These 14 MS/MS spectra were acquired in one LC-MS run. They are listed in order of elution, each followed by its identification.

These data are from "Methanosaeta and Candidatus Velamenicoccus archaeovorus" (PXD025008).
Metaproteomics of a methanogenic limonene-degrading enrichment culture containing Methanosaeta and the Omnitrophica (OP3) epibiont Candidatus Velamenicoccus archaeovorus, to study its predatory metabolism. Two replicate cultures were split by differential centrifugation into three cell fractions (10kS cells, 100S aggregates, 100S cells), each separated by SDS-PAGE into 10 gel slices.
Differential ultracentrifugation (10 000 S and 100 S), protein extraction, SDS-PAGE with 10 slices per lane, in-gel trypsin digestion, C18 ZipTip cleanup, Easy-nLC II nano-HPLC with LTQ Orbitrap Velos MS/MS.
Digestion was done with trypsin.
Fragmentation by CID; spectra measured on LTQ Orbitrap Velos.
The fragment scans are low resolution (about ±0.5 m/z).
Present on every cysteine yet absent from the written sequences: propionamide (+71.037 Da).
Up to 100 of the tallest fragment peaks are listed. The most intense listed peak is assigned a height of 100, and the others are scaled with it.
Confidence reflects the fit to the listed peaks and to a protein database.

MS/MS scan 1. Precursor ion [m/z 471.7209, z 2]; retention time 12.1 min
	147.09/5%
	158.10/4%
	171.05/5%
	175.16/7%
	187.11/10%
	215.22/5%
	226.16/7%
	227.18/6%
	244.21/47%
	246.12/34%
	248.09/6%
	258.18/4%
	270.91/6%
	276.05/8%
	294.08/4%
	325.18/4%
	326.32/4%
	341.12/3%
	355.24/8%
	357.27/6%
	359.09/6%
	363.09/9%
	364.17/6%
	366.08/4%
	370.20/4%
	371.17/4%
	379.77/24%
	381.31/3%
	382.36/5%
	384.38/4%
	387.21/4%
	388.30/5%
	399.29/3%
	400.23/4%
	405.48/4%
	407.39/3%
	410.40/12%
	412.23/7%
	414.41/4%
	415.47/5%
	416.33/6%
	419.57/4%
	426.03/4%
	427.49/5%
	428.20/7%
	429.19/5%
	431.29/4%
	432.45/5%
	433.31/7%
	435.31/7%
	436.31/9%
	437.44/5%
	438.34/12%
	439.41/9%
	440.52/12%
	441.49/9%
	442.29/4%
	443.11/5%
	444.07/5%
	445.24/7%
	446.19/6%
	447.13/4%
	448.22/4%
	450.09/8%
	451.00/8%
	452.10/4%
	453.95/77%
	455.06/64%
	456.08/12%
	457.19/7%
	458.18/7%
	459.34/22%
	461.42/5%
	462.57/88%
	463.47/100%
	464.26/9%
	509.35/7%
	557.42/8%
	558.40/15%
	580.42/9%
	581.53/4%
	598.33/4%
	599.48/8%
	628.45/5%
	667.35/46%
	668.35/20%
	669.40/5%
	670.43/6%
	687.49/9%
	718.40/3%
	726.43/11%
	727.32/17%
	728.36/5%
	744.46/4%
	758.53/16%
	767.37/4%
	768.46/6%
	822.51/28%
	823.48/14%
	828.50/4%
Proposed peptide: CTSAAGSFK
Confidence: 0.99
Monoisotopic mass: 941.4277 Da
Identified fragments: 294.08 y2 | 381.31 y3 | 438.34 y4 | 509.35 y5 | 580.42 y6 | 667.35 y7 | 276.05 b2 | 363.09 b3 | 258.18 b2-H2O | 248.09 a2 | 462.57 precursor-H2O++ | 581.53 y6 13C | 668.35 y7 13C

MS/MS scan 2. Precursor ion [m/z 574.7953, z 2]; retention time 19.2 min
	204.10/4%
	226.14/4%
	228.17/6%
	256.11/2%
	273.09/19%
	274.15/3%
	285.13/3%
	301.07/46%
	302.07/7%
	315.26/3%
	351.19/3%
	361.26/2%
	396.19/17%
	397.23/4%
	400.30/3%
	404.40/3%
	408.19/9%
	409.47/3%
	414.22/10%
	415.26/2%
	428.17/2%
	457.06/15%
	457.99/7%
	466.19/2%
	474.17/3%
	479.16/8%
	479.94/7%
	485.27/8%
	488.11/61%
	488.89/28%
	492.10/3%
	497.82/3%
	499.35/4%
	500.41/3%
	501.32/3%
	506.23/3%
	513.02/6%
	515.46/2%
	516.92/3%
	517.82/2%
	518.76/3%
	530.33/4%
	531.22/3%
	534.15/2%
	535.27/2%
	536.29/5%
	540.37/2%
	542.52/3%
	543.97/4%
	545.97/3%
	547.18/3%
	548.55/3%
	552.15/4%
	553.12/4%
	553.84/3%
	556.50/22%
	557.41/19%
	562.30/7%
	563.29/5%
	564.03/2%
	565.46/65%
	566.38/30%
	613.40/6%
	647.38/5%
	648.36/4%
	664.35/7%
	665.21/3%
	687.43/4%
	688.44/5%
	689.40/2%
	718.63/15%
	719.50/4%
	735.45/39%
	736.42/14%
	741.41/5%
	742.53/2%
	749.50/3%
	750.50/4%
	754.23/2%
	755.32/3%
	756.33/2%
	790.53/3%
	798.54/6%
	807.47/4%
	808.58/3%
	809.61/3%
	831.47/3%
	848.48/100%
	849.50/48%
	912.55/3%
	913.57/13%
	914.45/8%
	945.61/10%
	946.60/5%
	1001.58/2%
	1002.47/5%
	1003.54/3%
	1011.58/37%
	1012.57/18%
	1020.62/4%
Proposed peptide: HYIAQQGFGK
Confidence: 0.99
Monoisotopic mass: 1147.5774 Da
Identified fragments: 204.10 y2 | 351.19 y3 | 408.19 y4 | 536.29 y5 | 664.35 y6 | 735.45 y7 | 848.48 y8 | 1011.58 y9 | 301.07 b2 | 414.22 b3 | 485.27 b4 | 613.40 b5 | 741.41 b6 | 945.61 b8 | 1002.47 b9 | 647.38 y6-NH3 | 831.47 y8-NH3 | 396.19 b3-H2O | 273.09 a2 | 565.46 precursor-H2O++ | 397.23 b3-H2O 13C | 415.26 b3 13C | 665.21 y6 13C | 736.42 y7 13C | 742.53 b6 13C | 849.50 y8 13C | 946.60 b8 13C | 1003.54 b9 13C | 1012.57 y9 13C

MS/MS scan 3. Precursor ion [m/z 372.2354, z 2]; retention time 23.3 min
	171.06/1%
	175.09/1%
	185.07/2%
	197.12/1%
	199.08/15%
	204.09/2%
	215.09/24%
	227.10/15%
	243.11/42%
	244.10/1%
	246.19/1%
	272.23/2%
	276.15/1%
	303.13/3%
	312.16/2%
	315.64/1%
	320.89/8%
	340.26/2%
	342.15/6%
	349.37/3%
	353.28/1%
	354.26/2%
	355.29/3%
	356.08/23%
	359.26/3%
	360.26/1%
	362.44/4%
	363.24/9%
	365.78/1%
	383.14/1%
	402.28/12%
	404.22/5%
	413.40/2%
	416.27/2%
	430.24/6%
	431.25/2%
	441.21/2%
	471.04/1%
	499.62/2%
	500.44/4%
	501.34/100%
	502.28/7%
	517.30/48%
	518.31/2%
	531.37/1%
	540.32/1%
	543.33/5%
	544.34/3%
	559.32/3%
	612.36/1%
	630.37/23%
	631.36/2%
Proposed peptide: IEVVVGK
Confidence: 0.98
Monoisotopic mass: 742.4589 Da
Identified fragments: 204.09 y2 | 303.13 y3 | 402.28 y4 | 501.34 y5 | 630.37 y6 | 243.11 b2 | 342.15 b3 | 441.21 b4 | 215.09 a2 | 363.24 precursor-H2O++ | 502.28 y5 13C | 631.36 y6 13C

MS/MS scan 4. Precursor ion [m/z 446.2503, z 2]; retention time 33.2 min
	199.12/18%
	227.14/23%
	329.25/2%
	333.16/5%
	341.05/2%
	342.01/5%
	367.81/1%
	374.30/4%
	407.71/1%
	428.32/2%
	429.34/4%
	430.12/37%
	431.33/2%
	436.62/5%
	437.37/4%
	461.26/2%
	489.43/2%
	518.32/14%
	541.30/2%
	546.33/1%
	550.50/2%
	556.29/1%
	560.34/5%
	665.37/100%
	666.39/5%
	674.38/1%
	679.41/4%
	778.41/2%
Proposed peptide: LLFGGGEAK
Confidence: 0.99
Monoisotopic mass: 890.4862 Da
Identified fragments: 461.26 y5 | 518.32 y6 | 665.37 y7 | 333.16 y7++ | 227.14 b2 | 374.30 b3 | 674.38 b7 | 199.12 a2 | 437.37 precursor-H2O++ | 666.39 y7 13C

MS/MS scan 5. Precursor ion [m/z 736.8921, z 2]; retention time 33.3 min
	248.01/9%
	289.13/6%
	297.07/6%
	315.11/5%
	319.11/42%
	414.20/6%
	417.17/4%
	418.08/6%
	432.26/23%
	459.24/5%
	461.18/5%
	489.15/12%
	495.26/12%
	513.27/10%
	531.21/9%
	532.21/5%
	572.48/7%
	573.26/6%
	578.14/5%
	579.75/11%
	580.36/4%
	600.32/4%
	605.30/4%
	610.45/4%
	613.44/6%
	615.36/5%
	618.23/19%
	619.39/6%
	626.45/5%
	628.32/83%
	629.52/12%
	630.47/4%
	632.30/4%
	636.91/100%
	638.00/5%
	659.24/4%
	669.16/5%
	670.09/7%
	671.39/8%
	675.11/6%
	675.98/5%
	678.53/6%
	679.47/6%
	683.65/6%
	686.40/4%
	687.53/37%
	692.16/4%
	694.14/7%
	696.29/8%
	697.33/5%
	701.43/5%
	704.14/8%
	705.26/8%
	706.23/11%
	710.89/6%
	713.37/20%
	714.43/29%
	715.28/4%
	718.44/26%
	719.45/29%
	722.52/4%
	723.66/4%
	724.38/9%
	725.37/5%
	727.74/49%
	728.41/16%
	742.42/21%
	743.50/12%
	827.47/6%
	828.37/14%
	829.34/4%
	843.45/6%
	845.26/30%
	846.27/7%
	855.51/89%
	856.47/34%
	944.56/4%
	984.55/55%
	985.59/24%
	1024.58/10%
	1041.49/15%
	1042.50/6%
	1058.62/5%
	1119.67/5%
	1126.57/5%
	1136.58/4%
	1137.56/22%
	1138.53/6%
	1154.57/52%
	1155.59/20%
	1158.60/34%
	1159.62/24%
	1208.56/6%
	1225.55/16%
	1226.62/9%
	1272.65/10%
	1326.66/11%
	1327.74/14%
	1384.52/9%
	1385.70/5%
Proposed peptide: VTNCEINPVIATK
Confidence: 0.99
Monoisotopic mass: 1471.7705 Da
Identified fragments: 248.01 y2 | 319.11 y3 | 432.26 y4 | 531.21 y5 | 628.32 y6 | 742.42 y7 | 855.51 y8 | 984.55 y9 | 1158.60 y10 | 579.75 y10++ | 1272.65 y11 | 636.91 y11++ | 687.53 y12++ | 315.11 b3 | 489.15 b4 | 618.23 b5 | 845.26 b7 | 1041.49 b9 | 1154.57 b10 | 1225.55 b11 | 1326.66 b12 | 414.20 y4-H2O | 513.27 y5-H2O | 610.45 y6-H2O | 724.38 y7-H2O | 297.07 b3-H2O | 600.32 b5-H2O | 713.37 b6-H2O | 828.37 b7-NH3 | 1136.58 b10-H2O | 1137.56 b10-NH3 | 1208.56 b11-NH3 | 461.18 a4 | 1126.57 a10 | 727.74 precursor-H2O++ | 619.39 b5 13C | 629.52 y6 13C | 743.50 y7 13C | 829.34 b7-NH3 13C | 846.27 b7 13C | 856.47 y8 13C | 985.59 y9 13C | 1042.50 b9 13C | 1138.53 b10-NH3 13C | 1155.59 b10 13C | 1159.62 y10 13C | 1226.62 b11 13C

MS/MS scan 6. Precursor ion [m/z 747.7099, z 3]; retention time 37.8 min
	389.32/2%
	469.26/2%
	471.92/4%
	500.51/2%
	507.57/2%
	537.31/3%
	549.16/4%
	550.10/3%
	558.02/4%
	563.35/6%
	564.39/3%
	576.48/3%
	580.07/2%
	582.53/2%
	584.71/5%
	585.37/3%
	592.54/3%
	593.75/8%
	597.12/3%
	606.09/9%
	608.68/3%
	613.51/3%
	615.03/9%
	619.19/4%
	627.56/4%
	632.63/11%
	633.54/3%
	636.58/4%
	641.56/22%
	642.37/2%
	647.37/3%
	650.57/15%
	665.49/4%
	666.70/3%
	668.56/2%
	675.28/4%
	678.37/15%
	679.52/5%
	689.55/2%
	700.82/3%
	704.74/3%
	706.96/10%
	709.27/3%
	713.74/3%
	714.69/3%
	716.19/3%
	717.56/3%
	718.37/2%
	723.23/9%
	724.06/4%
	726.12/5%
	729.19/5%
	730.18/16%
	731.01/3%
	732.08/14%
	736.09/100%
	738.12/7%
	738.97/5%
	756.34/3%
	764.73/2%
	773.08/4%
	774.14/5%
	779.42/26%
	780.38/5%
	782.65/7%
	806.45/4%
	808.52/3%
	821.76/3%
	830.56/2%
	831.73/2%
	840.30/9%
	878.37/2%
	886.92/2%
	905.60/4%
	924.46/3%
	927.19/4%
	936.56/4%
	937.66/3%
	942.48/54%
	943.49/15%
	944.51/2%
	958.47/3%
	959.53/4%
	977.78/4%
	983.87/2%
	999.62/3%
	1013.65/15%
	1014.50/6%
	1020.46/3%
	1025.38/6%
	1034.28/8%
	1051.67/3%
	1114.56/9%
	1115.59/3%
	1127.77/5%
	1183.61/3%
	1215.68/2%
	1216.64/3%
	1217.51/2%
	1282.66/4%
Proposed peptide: QKVIIDNTSGATAYTDCTIR
Confidence: 0.99
Monoisotopic mass: 2240.1107 Da
Identified fragments: 389.32 y3 | 563.35 y4 | 678.37 y5 | 779.42 y6 | 942.48 y7 | 1013.65 y8 | 1114.56 y9 | 593.75 y10++ | 469.26 b4 | 582.53 b5 | 999.62 b9 | 615.03 b12++ | 650.57 b13++ | 732.08 b14++ | 840.30 b16++ | 924.46 y7-H2O | 706.96 y13-H2O++ | 606.09 b12-H2O++ | 641.56 b13-H2O++ | 723.23 b14-H2O++ or b14-NH3++ | 780.38 y6 13C | 1014.50 y8 13C | 1115.59 y9 13C

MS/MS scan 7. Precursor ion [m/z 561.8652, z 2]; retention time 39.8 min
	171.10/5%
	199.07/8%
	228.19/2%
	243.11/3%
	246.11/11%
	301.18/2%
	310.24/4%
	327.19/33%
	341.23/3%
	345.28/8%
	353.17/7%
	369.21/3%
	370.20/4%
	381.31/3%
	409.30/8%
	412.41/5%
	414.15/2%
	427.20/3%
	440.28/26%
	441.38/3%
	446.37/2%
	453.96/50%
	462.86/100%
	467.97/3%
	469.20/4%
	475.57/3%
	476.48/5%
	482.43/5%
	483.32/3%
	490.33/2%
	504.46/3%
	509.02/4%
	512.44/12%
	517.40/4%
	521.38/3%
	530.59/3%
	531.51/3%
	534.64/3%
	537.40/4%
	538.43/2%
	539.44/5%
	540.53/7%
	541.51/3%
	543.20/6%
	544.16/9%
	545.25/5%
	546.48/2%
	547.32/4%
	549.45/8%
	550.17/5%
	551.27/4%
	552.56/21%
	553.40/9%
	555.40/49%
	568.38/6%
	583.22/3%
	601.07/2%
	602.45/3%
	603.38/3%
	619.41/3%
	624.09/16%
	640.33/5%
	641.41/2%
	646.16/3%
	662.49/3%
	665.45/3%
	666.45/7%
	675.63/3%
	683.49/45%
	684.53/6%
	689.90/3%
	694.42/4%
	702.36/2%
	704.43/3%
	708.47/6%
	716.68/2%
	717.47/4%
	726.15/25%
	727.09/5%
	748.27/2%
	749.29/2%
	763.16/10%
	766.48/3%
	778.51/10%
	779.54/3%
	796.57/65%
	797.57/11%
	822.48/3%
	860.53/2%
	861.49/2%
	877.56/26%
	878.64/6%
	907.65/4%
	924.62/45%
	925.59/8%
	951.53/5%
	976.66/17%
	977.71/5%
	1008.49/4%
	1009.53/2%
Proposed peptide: VVQLQPIVVK
Confidence: 0.99
Monoisotopic mass: 1121.7172 Da
Identified fragments: 246.11 y2 | 345.28 y3 | 555.40 y5 | 683.49 y6 | 796.57 y7 | 924.62 y8 | 462.86 y8++ | 512.44 y9++ | 199.07 b2 | 327.19 b3 | 440.28 b4 | 568.38 b5 | 665.45 b6 | 778.51 b7 | 877.56 b8 | 976.66 b9 | 228.19 y2-H2O | 666.45 y6-NH3 | 310.24 b3-NH3 | 860.53 b8-NH3 | 171.10 a2 | 412.41 a4 | 684.53 y6 13C | 797.57 y7 13C | 878.64 b8 13C | 925.59 y8 13C | 977.71 b9 13C

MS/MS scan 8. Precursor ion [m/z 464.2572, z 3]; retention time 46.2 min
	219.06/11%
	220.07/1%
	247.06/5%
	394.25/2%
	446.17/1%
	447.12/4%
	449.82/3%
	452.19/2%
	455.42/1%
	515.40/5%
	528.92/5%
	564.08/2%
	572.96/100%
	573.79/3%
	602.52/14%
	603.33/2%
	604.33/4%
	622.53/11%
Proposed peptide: FVDIEGIDNLKK
Confidence: 0.90
Monoisotopic mass: 1389.7504 Da
Identified fragments: 394.25 y7++ | 515.40 y9++ | 572.96 y10++ | 622.53 y11++ | 247.06 b2 | 604.33 b5 | 449.82 y8-H2O++ | 219.06 a2

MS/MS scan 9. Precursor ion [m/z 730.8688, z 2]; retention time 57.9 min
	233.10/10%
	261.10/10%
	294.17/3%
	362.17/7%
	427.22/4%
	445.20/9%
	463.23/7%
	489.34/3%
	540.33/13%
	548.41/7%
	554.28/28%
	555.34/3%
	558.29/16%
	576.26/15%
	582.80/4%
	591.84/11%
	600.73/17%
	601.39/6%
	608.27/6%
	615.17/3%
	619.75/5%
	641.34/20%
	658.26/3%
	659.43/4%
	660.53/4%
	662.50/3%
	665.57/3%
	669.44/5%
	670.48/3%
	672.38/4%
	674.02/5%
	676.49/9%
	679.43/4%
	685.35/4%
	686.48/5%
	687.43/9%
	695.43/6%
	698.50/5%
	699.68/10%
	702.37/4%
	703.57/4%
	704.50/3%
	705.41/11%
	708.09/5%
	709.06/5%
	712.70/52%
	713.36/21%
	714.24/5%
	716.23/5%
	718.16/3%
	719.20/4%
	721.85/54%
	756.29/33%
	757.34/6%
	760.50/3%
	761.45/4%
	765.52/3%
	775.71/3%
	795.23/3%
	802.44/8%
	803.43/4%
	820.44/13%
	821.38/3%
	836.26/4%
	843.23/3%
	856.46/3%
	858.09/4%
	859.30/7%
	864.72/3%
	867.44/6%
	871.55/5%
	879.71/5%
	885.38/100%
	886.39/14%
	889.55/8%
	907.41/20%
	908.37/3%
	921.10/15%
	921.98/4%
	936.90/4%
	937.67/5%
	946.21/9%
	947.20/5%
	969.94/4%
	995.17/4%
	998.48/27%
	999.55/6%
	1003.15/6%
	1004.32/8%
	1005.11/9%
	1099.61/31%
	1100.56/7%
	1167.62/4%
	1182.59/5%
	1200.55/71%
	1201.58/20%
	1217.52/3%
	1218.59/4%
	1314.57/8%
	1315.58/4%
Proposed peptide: FITTLEDSPYFK
Confidence: 0.99
Monoisotopic mass: 1459.7235 Da
Identified fragments: 294.17 y2 | 554.28 y4 | 641.34 y5 | 756.29 y6 | 885.38 y7 | 998.48 y8 | 1099.61 y9 | 1200.55 y10 | 600.73 y10++ | 261.10 b2 | 362.17 b3 | 463.23 b4 | 576.26 b5 | 705.41 b6 | 820.44 b7 | 907.41 b8 | 1167.62 b10 | 1314.57 b11 | 867.44 y7-H2O | 1182.59 y10-H2O | 591.84 y10-H2O++ | 445.20 b4-H2O | 558.29 b5-H2O | 687.43 b6-H2O | 802.44 b7-H2O | 233.10 a2 | 548.41 a5 | 721.85 precursor-H2O++ | 555.34 y4 13C | 757.34 y6 13C | 803.43 b7-H2O 13C | 821.38 b7 13C | 886.39 y7 13C | 908.37 b8 13C | 999.55 y8 13C | 1100.56 y9 13C | 1201.58 y10 13C | 1315.58 b11 13C

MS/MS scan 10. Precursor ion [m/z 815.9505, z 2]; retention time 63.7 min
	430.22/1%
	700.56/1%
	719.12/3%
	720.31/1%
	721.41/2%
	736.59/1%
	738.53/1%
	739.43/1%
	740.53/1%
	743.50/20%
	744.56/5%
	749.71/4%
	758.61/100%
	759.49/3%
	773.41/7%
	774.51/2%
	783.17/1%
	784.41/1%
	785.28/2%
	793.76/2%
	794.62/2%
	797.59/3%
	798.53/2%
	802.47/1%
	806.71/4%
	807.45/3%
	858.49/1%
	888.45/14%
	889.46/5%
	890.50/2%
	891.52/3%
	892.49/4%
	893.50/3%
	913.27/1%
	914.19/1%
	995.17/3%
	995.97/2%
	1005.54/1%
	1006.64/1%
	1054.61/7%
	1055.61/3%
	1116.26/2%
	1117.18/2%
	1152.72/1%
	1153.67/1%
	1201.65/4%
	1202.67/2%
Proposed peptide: DGTRFPVDLTIAGIR
Confidence: 0.90
Monoisotopic mass: 1629.8839 Da
Identified fragments: 743.50 y7 | 1054.61 y10 | 1201.65 y11 | 758.61 y14++ | 773.41 b7 | 888.45 b8 | 744.56 y7 13C | 774.51 b7 13C | 889.46 b8 13C | 1055.61 y10 13C | 1202.67 y11 13C

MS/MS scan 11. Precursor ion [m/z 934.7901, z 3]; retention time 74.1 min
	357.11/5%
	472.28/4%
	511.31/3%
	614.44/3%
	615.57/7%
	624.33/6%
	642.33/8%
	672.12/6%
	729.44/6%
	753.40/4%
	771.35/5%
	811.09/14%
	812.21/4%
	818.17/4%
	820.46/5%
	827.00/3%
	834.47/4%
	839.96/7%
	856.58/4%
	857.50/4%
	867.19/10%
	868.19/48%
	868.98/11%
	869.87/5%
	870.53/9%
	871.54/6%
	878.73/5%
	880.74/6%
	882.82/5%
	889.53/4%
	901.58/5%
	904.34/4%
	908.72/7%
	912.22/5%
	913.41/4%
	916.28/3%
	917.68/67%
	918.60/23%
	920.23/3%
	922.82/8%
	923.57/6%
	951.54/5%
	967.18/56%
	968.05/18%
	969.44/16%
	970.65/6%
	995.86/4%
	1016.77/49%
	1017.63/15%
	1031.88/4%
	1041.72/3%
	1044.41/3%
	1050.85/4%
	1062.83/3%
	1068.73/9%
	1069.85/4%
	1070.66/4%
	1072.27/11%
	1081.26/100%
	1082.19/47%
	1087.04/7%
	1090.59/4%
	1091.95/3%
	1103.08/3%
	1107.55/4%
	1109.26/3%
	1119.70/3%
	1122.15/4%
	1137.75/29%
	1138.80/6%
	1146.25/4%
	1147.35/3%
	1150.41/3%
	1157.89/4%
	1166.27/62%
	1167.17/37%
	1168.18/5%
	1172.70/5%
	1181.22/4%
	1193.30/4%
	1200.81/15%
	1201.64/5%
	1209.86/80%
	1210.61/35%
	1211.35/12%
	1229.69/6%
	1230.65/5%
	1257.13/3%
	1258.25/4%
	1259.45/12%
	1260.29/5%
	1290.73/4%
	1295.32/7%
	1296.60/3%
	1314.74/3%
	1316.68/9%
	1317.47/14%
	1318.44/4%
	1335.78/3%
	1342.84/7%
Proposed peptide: GIDVSGIEVVVNYDLPEDAENYVHR
Confidence: 0.99
Monoisotopic mass: 2801.3508 Da
Identified fragments: 1229.69 y10 | 811.09 y13++ | 868.19 y14++ | 917.68 y15++ | 967.18 y16++ | 1016.77 y17++ | 1081.26 y18++ | 1137.75 y19++ | 1166.27 y20++ | 1209.86 y21++ | 1259.45 y22++ | 1316.68 y23++ | 472.28 b5 | 642.33 b7 | 771.35 b8 | 870.53 b9 | 969.44 b10 | 1068.73 b11 | 1072.27 y18-H2O++ | 1200.81 y21-H2O++ | 951.54 b10-H2O | 871.54 b9 13C | 1069.85 b11 13C | 1230.65 y10 13C

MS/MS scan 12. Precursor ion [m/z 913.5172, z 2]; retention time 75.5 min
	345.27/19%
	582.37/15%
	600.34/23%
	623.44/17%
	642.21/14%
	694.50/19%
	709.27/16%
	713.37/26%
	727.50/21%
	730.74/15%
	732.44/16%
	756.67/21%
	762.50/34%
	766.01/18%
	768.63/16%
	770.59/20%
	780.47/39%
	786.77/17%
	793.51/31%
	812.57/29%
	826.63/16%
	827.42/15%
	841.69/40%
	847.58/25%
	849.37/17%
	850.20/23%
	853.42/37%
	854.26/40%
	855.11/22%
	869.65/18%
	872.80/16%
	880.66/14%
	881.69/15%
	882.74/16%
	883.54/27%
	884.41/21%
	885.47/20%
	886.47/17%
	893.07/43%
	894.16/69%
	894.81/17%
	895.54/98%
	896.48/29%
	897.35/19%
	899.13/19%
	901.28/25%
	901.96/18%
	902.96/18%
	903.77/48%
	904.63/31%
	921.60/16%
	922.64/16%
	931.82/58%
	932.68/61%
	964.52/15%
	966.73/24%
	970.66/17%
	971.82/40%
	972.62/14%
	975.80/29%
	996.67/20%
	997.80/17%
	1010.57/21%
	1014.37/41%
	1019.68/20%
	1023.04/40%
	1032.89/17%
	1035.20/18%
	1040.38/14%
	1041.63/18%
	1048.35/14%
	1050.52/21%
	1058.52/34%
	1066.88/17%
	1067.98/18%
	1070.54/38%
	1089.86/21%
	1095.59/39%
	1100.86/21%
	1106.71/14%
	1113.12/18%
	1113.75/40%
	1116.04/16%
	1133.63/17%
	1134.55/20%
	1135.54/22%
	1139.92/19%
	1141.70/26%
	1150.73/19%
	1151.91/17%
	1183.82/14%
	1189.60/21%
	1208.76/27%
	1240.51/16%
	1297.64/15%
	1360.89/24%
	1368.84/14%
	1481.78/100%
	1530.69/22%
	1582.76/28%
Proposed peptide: SNAVDLIVIDSVAALTPK
Confidence: 0.99
Monoisotopic mass: 1825.0197 Da
Identified fragments: 345.27 y3 | 901.28 y9 | 1014.37 y10 | 1113.75 y11 | 713.37 b7 | 812.57 b8 | 1040.38 b10 | 1297.64 b13 | 1368.84 b14 | 1481.78 b15 | 1582.76 b16 | 582.37 b6-H2O or y6-H2O | 600.34 y6 or b6 | 1208.76 b12-H2O or y12-H2O

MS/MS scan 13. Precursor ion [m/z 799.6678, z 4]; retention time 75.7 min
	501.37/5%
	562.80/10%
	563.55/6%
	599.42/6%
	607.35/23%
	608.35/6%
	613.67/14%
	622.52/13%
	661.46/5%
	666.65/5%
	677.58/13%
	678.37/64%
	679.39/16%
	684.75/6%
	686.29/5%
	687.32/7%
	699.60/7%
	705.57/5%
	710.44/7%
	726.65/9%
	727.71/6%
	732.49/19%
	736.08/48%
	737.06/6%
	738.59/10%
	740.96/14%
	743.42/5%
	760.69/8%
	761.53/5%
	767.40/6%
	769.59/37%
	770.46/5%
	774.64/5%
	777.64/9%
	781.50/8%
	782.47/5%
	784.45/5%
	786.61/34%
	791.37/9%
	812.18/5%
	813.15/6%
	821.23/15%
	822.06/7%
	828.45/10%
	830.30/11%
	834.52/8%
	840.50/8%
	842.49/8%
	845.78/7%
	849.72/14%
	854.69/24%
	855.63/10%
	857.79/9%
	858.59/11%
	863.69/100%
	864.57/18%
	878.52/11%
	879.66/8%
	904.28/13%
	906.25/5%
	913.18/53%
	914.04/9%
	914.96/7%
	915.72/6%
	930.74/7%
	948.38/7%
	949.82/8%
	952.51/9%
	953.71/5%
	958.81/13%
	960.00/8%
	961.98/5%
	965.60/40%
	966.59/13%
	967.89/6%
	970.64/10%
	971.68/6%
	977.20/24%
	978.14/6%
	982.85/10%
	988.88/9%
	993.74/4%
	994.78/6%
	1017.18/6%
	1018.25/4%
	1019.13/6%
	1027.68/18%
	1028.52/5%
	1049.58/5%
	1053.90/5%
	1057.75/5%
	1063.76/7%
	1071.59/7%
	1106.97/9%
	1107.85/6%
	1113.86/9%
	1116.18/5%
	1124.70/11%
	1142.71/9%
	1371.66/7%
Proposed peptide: ITVATLEEITATQVTSGISDTVSSIANSSATK
Confidence: 0.99
Monoisotopic mass: 3194.6406 Da
Identified fragments: 607.35 y6 | 678.37 y7 | 791.37 y8 | 878.52 y9 | 965.60 y10 | 740.96 y15++ | 769.59 y16++ | 813.15 y17++ | 863.69 y18++ | 913.18 y19++ | 977.20 y20++ | 1027.68 y21++ | 1113.86 y23++ | 599.42 b6 | 970.64 b9 | 1071.59 b10 | 1142.71 b11 | 1371.66 b13 | 736.08 b14++ | 786.61 b15++ | 830.30 b16++ | 858.59 b17++ | 958.81 b19++ | 710.44 b7-H2O | 952.51 b9-H2O | 1124.70 b11-H2O | 821.23 b16-H2O++ | 849.72 b17-H2O++ | 949.82 b19-H2O++ | 608.35 y6 13C | 679.39 y7 13C | 879.66 y9 13C | 953.71 b9-H2O 13C | 966.59 y10 13C | 971.68 b9 13C

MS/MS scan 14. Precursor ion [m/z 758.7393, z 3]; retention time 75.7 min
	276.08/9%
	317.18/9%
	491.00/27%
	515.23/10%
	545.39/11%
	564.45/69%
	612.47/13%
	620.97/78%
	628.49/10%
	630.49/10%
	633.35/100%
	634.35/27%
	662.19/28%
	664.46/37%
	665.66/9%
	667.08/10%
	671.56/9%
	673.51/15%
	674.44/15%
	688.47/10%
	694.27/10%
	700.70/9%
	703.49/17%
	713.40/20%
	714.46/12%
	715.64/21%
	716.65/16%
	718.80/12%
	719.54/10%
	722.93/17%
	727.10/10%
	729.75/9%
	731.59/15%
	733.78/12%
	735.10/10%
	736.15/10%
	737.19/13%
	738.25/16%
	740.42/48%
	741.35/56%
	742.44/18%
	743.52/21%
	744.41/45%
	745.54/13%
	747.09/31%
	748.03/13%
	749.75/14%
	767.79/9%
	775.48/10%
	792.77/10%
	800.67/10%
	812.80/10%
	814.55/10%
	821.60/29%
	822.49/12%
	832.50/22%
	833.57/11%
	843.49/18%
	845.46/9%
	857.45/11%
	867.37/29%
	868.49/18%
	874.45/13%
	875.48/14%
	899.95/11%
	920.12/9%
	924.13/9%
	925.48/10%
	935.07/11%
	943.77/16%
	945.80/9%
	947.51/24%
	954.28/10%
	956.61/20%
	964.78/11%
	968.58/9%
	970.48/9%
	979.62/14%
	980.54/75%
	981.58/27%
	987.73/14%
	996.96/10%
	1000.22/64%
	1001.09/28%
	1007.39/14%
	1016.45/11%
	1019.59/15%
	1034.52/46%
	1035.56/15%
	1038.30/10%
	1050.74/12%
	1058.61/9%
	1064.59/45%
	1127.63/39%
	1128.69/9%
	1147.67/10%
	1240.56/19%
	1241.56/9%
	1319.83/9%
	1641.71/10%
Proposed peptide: NPAGVSDIIIFISDAQPFIEK
Confidence: 0.90
Monoisotopic mass: 2273.1943 Da
Identified fragments: 276.08 y2 | 633.35 y5 | 317.18 y5++ | 832.50 y7 | 947.51 y8 | 1034.52 y9 | 1147.67 y10 | 867.37 b9 | 980.54 b10 | 491.00 b10++ | 1127.63 b11 | 564.45 b11++ | 620.97 b12++ | 664.46 b13++ | 821.60 b16++ | 943.77 b18++ | 1000.22 b19++ | 1064.59 b20++ | 744.41 y6-NH3 | 634.35 y5 13C | 745.54 y6-NH3 13C | 833.57 y7 13C | 868.49 b9 13C | 981.58 b10 13C | 1035.56 y9 13C | 1128.69 b11 13C